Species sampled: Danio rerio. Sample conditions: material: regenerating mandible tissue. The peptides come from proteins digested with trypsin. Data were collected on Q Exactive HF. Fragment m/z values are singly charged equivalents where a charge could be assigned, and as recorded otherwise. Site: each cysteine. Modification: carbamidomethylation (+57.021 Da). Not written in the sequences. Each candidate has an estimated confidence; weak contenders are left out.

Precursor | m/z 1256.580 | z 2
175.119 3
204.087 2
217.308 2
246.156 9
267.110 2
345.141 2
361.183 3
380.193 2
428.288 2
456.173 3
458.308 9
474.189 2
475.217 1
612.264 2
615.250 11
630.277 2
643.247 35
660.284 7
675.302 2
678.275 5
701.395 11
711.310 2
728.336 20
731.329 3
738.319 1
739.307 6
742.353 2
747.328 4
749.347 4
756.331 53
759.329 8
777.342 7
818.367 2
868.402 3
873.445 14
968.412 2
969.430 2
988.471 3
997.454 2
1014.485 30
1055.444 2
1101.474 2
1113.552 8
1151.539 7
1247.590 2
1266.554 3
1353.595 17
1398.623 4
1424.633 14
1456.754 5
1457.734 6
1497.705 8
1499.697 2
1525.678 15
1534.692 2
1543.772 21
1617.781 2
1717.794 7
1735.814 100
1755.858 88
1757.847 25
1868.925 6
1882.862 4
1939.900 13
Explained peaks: {"y1 +R": 175.119, "y4 +ALV": 458.308, "y7 +AGD": 701.395, "y9 +GD": 873.445, "y10 +D": 988.471, "y11 +Y": 1151.539, "y12 +D": 1266.554, "y13 +S": 1353.595, "y14 +A": 1424.633, "y15 +T": 1525.678, "y17 +PL": 1735.814, "y19 +GF": 1939.900, "b7": 630.277, "b8 +F": 777.342, "y17-18": 1717.794, "b7-18": 612.264, "b8-18": 759.329, "a8": 749.347, "int GSEA": 345.141}
Top hit: VGSEAEGFPLTASDYDGDAGDALVR (99%)
Mods: none; Explained intensity: 37%; Cleavages seen: 13 of 24; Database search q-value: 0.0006; Protein match: Fibrinogen alpha chain (fga, B8A5L6); Location: 566-590; Species: Danio rerio; Observed mass: 2511.145 Da